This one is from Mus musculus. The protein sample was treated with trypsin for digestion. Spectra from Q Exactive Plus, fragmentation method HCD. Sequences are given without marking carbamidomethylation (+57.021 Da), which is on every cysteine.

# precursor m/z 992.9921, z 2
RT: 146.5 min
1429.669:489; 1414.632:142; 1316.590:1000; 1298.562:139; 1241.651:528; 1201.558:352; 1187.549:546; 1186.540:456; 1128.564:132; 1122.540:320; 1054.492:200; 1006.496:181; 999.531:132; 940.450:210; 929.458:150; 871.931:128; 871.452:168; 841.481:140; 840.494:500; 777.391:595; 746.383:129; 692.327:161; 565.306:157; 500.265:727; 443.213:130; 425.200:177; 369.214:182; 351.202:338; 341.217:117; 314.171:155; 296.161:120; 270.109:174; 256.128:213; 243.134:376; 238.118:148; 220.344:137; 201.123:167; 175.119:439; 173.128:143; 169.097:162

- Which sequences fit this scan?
  EALELLDFNYPDQYVR
Conf.: 90%

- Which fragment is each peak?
  175.119 y1; 565.306 y4; 777.391 y6; 940.450 y7; 1054.492 y8; 1201.558 y9; 1316.590 y10; 1429.669 y11; 314.171 b3; 443.213 b4; 1298.562 y10-H2O; 296.161 b3-H2O; 425.200 b4-H2O

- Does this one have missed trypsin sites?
  No site was missed.